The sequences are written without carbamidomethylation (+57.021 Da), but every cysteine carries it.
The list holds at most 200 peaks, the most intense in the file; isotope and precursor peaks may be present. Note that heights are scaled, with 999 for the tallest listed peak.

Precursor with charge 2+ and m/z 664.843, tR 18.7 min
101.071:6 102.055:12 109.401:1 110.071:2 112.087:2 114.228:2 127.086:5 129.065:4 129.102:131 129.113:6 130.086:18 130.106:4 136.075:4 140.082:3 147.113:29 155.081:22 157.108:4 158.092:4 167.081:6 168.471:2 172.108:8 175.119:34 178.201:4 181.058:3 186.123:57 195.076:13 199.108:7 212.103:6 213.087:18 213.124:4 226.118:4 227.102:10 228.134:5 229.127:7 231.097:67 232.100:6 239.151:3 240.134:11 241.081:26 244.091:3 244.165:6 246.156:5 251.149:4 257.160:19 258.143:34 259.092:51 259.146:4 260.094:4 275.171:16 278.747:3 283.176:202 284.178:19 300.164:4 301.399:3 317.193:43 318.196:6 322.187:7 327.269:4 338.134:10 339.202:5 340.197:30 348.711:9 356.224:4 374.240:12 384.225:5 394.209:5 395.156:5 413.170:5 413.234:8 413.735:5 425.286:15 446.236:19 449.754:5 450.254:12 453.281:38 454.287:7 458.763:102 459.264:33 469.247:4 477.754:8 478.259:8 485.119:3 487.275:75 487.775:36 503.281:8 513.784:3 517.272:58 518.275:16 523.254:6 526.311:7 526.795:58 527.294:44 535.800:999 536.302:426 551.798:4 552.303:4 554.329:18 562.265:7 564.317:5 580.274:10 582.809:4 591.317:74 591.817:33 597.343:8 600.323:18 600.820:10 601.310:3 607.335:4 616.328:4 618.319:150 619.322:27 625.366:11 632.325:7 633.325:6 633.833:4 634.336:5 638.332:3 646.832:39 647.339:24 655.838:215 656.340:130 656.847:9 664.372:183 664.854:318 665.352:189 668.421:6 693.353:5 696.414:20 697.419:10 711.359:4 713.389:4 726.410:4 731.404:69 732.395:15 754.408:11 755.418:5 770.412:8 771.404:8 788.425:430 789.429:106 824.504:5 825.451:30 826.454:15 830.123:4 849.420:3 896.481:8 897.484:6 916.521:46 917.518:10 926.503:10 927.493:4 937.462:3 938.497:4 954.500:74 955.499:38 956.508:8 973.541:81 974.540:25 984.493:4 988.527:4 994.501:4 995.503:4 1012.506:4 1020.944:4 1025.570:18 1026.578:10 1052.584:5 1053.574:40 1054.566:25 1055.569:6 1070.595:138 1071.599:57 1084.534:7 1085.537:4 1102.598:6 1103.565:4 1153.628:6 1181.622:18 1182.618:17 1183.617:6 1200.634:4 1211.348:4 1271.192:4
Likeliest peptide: EEPGKGLTAEAAR (prob. 99%)
Molecular formula: C55H93N17O21 | Monoisotopic mass: 1327.6732 Da | Backbone bonds with an ion: 12 of 12
Marked peaks: a1+ = 102.06, immonium R-NH3 = 112.09, int PG-CO = 127.09, immonium R = 129.11, int PG = 155.08, y1-H2O+ = 157.11, y1-NH3+ = 158.09, y1+ = 175.12, int GK = 186.12, int EP-CO = 199.11, int EP = 227.10, y2-NH3+ = 229.13, a2+ = 231.10, a2+ isotope = 232.10, b2-H2O+ = 241.08, y2+ = 246.16, b2+ = 259.09, b2+ isotope = 260.09, int PGK = 283.18, int PGK isotope = 284.18, y3-NH3+ = 300.16, y3+ = 317.19, y3+ isotope = 318.20, b3-H2O+ = 338.13, int PGKG = 340.20, b4-H2O+ = 395.16, b4+ = 413.17, y4+ = 446.24, y9-H2O++ = 449.75, y9-NH3++ = 450.25, int PGKGL = 453.28, int PGKGL isotope = 454.29, y9++ = 458.76, y9++ isotope = 459.26, y10++ = 487.28, y10++ isotope = 487.78, y5+ = 517.27, y5+ isotope = 518.28, b5-H2O+ = 523.25, y11-H2O++ = 526.80, y11-H2O++ isotope = 527.29, y11++ = 535.80, y11++ isotope = 536.30, int PGKGLT = 554.33, b6-H2O+ = 580.27, y12-H2O++ = 591.32, y12-H2O++ isotope = 591.82, y12++ = 600.32, y12++ isotope = 600.82, y6+ = 618.32, y6+ isotope = 619.32, parent-H2O++ = 655.84, parent-H2O++ isotope = 656.34, parent-H2O++ 2nd isotope = 656.85, b7-H2O+ = 693.35, y7-H2O+ = 713.39, y7+ = 731.40, y8-H2O+ = 770.41, y8-NH3+ = 771.40, y8+ = 788.43, y8+ isotope = 789.43, y9+ = 916.52, y9+ isotope = 917.52, y10+ = 973.54, y10+ isotope = 974.54, y11-H2O+ = 1052.58, y11-NH3+ = 1053.57, y11+ = 1070.60, y11+ isotope = 1071.60, y12-H2O+ = 1181.62, y12-H2O+ isotope = 1182.62, y12-H2O+ 2nd isotope = 1183.62

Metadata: Conditions of this sample: run type: standard. Note that fragmentation was by HCD. These are synthetic peptides, not a digest.